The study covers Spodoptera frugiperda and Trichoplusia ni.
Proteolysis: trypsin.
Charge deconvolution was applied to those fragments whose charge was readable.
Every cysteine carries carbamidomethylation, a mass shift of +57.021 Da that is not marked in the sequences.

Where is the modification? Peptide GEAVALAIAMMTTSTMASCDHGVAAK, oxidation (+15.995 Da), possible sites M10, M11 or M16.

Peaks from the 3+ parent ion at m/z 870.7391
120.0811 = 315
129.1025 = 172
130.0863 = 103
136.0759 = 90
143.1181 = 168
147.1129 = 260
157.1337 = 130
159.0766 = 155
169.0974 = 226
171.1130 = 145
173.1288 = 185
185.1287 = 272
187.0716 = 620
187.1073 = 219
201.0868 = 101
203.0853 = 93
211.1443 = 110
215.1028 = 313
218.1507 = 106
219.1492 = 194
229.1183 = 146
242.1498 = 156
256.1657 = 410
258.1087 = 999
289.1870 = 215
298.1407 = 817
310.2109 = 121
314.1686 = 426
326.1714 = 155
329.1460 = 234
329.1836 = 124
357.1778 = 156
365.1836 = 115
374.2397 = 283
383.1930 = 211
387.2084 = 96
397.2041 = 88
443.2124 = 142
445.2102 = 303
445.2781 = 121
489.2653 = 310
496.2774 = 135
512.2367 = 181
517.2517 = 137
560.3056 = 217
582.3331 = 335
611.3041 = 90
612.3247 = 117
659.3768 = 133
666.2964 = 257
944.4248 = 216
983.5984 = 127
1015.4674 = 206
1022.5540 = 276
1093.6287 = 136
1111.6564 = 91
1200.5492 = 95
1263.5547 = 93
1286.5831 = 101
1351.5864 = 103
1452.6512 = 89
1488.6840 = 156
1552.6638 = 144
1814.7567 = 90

The site that agrees with y12 at 1263.5547 and y15 at 1552.6638 is M16 and not M11. For y12 at 1263.5547 and y15 at 1552.6638, M16 gives a match and placement on M10 gives none. Modified at M16: GEAVALAIAMMTTSTM[Oxidation]ASCDHGVAAK.

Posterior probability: 95%
Annotation: 258.1087 (b3), 187.0716 (b2), 256.1657 (internal ALA), 582.3331 (y6), 147.1129 (y1), 944.4248 (y9), 289.1870 (y3), 1015.4674 (y10), 129.1025 (y1-H2O), 357.1778 (b4), 1488.6840 (y15-CH4SO), 242.1498 (internal AVA), 159.0766 (a2), 1552.6638 (y15), 329.1836 (a4), 445.2781 (y5), 218.1507 (y2), 130.0863 (y1-NH3), 1286.5831 (y13-CH4SO), 387.2084 (internal AIAM), 1263.5547 (y12), 1814.7567 (y17)